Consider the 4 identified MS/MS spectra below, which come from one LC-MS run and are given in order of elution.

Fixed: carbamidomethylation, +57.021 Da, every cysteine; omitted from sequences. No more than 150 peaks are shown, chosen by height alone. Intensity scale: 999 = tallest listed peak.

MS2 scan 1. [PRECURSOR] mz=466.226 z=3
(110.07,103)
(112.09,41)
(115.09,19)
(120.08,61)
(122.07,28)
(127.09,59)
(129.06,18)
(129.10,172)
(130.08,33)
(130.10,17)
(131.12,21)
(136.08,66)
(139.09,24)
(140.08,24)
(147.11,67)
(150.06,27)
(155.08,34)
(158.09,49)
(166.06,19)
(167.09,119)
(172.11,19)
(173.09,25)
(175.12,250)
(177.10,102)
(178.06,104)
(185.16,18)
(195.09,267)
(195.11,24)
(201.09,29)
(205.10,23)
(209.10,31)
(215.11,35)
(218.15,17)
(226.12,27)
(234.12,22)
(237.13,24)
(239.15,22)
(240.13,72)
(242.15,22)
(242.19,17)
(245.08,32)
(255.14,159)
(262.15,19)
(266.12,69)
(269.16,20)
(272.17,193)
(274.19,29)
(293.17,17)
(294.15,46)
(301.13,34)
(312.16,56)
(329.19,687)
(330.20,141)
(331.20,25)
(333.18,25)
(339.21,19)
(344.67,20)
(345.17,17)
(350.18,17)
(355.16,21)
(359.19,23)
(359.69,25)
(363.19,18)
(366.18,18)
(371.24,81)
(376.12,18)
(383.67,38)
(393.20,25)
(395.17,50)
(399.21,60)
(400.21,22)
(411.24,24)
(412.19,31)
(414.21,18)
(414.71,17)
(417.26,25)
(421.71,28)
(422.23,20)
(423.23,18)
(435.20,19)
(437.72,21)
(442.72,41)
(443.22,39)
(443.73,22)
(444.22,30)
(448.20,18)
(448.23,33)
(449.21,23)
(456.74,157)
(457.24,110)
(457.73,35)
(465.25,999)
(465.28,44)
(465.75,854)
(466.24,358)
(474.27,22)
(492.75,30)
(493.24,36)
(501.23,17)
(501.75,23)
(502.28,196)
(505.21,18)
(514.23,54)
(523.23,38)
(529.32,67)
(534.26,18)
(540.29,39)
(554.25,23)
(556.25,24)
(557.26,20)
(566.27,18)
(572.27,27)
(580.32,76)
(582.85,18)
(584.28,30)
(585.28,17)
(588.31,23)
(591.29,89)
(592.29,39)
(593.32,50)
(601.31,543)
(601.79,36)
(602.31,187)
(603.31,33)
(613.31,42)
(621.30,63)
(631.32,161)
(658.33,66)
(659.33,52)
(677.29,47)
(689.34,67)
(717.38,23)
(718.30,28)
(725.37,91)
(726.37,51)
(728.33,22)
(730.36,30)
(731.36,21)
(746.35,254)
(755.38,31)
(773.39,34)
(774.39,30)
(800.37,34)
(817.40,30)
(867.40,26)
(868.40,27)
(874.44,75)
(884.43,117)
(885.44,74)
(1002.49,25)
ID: GHAEQKDEMVPR
P(correct): 99%
Alternative assignments: none found
Mods: none
Molecular formula: C57H93N19O20S
Order not fixed by the main ion series: G1-H2
What each peak is: 195.09 b2, 746.35 y6, 175.12 y1, 502.28 y4, 272.17 y2, 631.32 y5, 255.14 y2-17, 167.09 a2, 457.24 int. AEQK, 110.07 imm H, 371.24 y3, 874.44 y7, 266.12 b3, 395.17 b4, 158.09 y1-17, 613.31 y5-18, 112.09 imm R-17, 383.67 b7(2+), 523.23 b5, 601.79 y10(2+), 493.24 y8-17(2+), 492.75 y8-18(2+), 501.75 y8(2+), 728.33 y6-18, 437.72 y7(2+), 376.12 int. DEM, 505.21 b5-18, 566.27 y9(2+), 448.20 b8(2+), 501.23 int. EQKD

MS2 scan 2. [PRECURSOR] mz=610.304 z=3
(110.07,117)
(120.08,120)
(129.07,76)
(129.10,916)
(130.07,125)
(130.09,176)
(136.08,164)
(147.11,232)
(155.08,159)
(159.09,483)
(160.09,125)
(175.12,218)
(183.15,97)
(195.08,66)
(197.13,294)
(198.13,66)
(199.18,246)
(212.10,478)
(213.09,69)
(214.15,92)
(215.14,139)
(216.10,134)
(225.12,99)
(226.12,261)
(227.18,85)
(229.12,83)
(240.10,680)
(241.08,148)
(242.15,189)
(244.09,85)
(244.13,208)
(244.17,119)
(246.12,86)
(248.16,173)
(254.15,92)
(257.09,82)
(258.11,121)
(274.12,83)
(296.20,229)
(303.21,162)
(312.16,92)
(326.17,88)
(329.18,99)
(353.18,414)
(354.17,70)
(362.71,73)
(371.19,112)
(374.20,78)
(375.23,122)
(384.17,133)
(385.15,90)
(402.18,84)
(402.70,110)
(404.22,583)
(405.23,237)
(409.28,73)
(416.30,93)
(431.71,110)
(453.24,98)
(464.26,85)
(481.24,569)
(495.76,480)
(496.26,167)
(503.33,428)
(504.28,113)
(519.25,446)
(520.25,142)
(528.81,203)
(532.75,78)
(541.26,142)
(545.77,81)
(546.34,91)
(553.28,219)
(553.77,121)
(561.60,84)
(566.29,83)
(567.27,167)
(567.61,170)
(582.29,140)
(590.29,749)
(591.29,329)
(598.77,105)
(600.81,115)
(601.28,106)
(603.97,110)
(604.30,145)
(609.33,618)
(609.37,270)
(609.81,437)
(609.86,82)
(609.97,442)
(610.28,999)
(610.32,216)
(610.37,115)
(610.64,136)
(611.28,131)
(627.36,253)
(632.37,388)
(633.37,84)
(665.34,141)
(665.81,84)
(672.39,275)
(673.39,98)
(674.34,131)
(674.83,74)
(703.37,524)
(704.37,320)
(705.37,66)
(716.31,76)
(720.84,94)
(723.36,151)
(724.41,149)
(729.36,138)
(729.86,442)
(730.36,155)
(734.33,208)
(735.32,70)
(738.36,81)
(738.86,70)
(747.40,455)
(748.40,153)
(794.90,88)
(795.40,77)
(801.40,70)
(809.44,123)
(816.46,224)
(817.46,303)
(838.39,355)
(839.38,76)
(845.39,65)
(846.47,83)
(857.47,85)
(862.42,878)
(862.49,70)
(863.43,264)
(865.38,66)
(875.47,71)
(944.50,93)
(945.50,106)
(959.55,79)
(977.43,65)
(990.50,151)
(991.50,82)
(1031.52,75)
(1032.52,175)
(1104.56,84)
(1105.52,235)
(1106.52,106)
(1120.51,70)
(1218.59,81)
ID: (pyro)-QEIQELDKDDESLRK
P(correct): 99%
Alternative assignments: none found
Mods: cyclisation to pyroglutamate on the N-terminus
Molecular formula: C76H125N21O31
Order not fixed by the main ion series: Q1-E2, E5-L6
What each peak is: 129.10 y1-18, 862.42 y7, 495.76 y8(2+), 747.40 y6, 729.86 y12-17(2+), 503.33 y4, 353.18 int. EIQ-18, 632.37 y5, 863.43 y7+i, 147.11 y1, 553.28 y9(2+), 130.09 y1-17, 496.26 y8(2+)+i, 303.21 y2, 730.36 y12-17(2+)+i, 748.40 y6+i, 241.08 b2, 604.30 p-18(3+), 665.34 y11-18(2+), 729.36 y12-18(2+), 674.34 y11(2+), 553.77 y9(2+)+i, 600.81 y10-18(2+), 371.19 int. EIQ, 431.71 y7(2+), 416.30 y3, 326.17 a3, 633.37 y5+i, 374.20 y6(2+), 674.83 y11(2+)+i, 354.17 b3, 213.09 a2, 845.39 y7-17

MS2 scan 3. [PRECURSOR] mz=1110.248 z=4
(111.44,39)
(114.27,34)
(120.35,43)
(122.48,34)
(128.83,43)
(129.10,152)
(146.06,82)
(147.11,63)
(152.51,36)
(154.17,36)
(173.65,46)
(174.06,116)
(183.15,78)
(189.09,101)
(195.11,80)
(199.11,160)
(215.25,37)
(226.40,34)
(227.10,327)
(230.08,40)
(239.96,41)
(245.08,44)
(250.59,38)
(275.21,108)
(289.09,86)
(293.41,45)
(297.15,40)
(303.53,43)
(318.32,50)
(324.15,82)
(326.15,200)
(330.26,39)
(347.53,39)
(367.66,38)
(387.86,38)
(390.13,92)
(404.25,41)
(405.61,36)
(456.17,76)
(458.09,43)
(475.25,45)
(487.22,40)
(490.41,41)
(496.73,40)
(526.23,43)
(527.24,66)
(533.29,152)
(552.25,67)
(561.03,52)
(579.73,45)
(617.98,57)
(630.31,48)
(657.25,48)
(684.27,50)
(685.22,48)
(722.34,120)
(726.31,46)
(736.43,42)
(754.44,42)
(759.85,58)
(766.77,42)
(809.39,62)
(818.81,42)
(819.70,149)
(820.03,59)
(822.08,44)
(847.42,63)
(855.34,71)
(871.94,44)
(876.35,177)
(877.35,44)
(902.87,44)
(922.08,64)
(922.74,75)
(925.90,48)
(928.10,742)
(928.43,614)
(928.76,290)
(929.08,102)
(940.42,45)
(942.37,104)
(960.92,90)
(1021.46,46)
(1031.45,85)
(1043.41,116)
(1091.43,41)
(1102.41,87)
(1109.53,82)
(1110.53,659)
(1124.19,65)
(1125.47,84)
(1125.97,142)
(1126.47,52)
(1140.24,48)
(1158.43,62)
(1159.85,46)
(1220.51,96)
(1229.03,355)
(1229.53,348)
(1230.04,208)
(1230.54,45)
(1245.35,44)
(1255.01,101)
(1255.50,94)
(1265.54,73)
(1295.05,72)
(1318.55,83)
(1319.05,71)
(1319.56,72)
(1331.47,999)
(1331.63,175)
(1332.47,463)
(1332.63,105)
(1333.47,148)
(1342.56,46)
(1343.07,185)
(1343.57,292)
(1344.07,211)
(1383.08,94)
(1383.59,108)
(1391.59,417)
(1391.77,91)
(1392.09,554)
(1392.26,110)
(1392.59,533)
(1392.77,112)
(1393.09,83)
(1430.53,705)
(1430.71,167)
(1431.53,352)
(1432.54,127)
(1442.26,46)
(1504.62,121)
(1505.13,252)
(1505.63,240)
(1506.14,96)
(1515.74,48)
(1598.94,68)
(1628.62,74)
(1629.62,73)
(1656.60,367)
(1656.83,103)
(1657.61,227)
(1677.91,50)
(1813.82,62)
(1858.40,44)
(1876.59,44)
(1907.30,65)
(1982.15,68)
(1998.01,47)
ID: (ac)-MDTSENRPENDVPEPPMPIADQVSNDDRPEGSVEDEEKK
P(correct): 90%
Alternative assignments: none found
Mods: acetylation on the N-terminus
Molecular formula: C181H285N51O75S2
Order not fixed by the main ion series: S4-R7, P8-E14, P18-D35
What each peak is: 928.10 y25(3+), 928.43 y25(3+)+i, 928.76 y25(3+)+2i, 876.35 b7, 533.29 y4, 129.10 y1-18, 819.70 y22(3+), 174.06 b1, 275.21 y2, 390.13 b3, 289.09 b2, 1031.45 b18-17(2+), 146.06 a1, 147.11 y1, 820.03 y22(3+)+i, 925.90 b16(2+), 630.31 y5-18, 657.25 b11-18(2+), 877.35 b7+i, 404.25 y3

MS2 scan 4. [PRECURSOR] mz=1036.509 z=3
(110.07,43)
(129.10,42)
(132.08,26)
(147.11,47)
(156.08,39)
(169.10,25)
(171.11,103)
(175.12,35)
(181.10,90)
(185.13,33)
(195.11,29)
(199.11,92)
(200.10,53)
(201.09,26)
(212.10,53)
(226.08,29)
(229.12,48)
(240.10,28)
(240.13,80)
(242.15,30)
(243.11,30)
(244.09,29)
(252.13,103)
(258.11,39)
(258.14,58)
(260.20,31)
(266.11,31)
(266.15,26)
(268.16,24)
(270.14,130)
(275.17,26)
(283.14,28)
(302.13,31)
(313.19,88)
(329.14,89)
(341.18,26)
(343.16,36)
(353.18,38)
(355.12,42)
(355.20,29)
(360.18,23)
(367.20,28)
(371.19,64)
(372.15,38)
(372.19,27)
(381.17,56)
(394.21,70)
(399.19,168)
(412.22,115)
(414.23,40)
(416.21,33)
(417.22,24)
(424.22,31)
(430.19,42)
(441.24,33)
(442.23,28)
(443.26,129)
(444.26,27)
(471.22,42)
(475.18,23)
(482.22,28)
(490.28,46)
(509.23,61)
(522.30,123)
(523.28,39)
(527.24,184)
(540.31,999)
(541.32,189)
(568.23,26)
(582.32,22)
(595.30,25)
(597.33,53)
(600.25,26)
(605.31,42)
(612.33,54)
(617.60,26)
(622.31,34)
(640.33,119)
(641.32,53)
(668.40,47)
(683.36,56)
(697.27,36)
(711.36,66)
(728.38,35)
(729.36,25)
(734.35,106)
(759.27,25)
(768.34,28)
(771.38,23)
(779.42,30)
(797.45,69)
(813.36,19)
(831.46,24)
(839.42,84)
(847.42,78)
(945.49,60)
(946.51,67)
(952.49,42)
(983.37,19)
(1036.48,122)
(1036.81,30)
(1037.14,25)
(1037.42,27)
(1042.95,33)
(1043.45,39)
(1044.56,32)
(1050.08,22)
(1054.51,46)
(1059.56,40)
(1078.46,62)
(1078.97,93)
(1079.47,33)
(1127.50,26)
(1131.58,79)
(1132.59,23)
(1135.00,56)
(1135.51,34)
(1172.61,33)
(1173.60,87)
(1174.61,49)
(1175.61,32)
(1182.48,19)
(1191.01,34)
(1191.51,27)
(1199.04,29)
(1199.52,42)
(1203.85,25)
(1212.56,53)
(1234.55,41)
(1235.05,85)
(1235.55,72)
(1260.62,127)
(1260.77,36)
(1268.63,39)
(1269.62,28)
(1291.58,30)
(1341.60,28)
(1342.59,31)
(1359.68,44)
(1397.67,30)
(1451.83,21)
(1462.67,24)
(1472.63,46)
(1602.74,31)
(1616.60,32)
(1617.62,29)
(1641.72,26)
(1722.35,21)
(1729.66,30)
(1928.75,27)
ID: PTAEQLAQIAAENEEDEHSVNYKPPAQK
P(correct): 90%
Alternative assignments: none found
Mods: none
Molecular formula: C133H207N37O49
Order not fixed by the main ion series: P1-T2, I9-K23, P25-A26
What each peak is: 540.31 y5, 541.32 y5+i, 527.24 b5, 399.19 b4, 270.14 b3, 443.26 y4, 640.33 b6, 171.11 a2, 252.13 b3-18, 199.11 b2, 181.10 b2-18, 329.14 int. AEQ, 313.19 int. QLA, 839.42 b8, 394.21 int. PPAQ, 711.36 b7, 371.19 a4, 509.23 b5-18, 258.14 y2-17, 381.17 b4-18, 200.10 int. AQ, 147.11 y1, 110.07 imm H, 129.10 y1-18, 430.19 int. TAEQ, 523.28 y5-17, 258.11 int. EQ, 441.24 int. QLAQ, 185.13 int. LA, 302.13 int. TAE, 242.15 a3, 226.08 int. EN-18, 195.11 int. PP, 244.09 int. EN, 240.10 int. EQ-18, 442.23 int. AEQL, 444.26 y4+i, 372.19 a4+i, 275.17 y2, 266.15 int. PPA, 201.09 int. AE, 169.10 int. PA

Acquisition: The sample derives from Homo sapiens. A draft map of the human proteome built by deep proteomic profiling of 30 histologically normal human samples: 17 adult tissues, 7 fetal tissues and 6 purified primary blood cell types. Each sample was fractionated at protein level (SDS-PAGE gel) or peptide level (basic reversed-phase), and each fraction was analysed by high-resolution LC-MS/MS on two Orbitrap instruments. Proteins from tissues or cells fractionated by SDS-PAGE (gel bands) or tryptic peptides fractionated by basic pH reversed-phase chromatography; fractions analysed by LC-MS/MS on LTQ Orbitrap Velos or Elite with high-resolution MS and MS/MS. Fragmentation technique: HCD.